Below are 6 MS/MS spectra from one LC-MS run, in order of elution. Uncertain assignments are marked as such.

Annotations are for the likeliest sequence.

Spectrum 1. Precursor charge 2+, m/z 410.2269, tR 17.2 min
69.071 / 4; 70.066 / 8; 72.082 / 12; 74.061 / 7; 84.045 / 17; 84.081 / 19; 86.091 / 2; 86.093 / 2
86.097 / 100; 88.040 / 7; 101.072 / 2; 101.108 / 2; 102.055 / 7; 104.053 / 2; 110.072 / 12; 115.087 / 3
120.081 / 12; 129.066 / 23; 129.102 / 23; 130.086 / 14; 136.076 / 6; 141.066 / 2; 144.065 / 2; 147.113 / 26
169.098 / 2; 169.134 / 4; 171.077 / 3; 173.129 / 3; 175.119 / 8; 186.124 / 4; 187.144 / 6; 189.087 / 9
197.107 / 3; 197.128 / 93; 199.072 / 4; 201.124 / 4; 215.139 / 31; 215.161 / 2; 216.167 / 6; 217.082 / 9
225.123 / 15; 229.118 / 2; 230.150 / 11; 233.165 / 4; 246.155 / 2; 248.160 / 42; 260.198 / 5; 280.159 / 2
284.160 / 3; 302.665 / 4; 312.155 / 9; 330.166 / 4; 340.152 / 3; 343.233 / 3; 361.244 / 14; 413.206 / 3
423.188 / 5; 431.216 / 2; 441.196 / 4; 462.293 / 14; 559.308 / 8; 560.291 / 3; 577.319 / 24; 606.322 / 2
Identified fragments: no assignments
Hits: unassigned

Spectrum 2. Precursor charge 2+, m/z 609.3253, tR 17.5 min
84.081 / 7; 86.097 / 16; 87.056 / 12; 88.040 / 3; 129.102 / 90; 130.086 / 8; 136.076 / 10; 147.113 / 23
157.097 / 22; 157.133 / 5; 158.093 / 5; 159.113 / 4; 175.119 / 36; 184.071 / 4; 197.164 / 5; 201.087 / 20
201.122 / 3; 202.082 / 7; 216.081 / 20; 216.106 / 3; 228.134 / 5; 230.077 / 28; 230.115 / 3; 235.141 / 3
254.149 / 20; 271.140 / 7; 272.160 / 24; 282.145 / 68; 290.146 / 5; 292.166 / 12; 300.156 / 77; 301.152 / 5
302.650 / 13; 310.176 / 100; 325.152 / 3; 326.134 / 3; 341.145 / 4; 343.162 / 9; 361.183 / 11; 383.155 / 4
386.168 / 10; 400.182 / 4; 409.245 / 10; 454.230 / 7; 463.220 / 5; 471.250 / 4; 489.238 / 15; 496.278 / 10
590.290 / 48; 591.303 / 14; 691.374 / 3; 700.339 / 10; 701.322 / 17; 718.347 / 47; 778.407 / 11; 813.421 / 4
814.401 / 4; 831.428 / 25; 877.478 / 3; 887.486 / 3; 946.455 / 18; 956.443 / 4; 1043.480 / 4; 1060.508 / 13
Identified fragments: no assignments
Hits: not identified

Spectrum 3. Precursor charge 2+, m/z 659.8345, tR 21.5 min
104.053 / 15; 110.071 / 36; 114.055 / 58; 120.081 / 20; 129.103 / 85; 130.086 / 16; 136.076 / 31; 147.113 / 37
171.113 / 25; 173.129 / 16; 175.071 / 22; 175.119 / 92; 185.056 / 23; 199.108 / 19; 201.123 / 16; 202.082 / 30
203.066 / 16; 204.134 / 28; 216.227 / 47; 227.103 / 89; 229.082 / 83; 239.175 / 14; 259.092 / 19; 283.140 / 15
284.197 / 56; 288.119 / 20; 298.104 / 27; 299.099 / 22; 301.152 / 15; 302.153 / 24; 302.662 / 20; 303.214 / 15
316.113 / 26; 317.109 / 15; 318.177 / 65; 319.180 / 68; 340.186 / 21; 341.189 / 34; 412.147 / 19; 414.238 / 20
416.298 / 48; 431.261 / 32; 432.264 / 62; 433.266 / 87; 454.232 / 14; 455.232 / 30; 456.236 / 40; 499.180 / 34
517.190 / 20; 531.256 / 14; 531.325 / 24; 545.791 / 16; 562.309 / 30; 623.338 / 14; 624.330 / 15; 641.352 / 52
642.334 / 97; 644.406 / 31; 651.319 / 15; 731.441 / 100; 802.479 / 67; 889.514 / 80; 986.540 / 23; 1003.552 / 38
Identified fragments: no assignments
Hits: no reliable match

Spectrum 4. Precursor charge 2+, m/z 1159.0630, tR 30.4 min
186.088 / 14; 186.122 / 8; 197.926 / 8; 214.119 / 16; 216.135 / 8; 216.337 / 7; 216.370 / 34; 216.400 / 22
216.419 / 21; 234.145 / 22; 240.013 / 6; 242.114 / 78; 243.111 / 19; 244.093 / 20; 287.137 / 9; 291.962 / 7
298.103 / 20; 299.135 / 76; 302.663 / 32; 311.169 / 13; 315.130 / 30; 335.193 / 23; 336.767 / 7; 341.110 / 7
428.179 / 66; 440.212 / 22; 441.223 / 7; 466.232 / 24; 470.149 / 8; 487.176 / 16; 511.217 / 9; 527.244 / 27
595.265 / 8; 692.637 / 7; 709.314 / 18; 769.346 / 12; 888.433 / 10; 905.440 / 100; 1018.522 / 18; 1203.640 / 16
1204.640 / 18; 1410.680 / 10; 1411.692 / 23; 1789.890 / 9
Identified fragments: y2 (234.145); y3 (335.193); y4 (466.232); y14 (1411.692); y2-H2O (216.135); b7-H2O (888.433)
Hits:
1. VYIC[+57.0215]EQLSGNKGSSLQSMTSK, probability 60%

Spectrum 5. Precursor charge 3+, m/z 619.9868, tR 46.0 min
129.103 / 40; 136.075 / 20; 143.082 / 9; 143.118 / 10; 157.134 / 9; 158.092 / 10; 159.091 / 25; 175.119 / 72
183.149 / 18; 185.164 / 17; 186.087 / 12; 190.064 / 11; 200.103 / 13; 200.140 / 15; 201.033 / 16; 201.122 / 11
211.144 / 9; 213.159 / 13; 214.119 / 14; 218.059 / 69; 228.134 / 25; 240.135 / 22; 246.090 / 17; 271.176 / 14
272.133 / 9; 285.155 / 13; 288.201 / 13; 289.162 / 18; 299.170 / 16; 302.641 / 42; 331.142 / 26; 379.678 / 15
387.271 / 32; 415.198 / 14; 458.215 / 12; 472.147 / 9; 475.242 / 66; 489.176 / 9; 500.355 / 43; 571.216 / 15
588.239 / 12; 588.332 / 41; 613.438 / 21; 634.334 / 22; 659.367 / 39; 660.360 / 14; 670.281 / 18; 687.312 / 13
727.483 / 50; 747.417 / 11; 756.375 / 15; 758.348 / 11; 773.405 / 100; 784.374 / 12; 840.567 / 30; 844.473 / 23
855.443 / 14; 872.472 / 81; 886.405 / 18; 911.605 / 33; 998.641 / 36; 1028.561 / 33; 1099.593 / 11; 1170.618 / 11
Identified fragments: no assignments
Hits: no confident match
Several fragments fit a peptide of similar m/z: GC[+57.0215]IVDSNLSALNLIVIR [z=3] - y1 (175.119); b2 (218.059); y2 (288.201); b3 (331.142); y3 (387.271); y4 (500.355); y5 (613.438); y6 (727.483); y7 (840.567); y8 (911.605); y9 (998.641)

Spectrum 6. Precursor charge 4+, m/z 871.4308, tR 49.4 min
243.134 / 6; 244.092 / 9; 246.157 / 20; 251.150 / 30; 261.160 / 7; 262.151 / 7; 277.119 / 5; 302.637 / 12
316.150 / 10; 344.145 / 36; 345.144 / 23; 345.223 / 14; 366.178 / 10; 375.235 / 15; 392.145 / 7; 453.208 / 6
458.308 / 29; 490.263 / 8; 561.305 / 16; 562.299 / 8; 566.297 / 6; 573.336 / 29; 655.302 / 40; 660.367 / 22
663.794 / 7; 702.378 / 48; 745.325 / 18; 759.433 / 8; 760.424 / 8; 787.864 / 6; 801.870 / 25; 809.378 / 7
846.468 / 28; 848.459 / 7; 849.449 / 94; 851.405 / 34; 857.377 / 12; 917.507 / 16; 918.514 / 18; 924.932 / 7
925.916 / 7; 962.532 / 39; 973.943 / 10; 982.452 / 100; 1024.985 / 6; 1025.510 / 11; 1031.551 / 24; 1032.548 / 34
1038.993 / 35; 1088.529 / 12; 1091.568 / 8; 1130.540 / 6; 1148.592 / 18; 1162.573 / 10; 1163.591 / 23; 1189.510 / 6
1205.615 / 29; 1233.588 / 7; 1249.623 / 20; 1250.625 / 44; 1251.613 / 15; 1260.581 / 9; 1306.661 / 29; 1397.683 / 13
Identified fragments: no assignments
Hits: not identified
Several fragments fit a peptide of similar m/z: DDLFSMNASVVADLSR [z=2] - y2 (262.151); b3 (344.145); y3 (375.235); y4 (490.263); y6 (660.367); y7 (759.433); y8 (846.468); y9 (917.507); y10 (1031.551); y12 (1249.623)

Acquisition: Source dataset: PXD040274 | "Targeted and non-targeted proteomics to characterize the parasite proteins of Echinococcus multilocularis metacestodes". The sample derives from Echinococcus multilocularis. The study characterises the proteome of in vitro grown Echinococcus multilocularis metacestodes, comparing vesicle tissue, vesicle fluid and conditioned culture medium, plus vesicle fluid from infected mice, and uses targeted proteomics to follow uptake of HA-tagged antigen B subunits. Conditions of this sample: material: metacestode vesicle tissue; method: nanoLC C18, Q Exactive, data-dependent label-free. The enzyme used for digestion was trypsin. The method of fragmentation was HCD.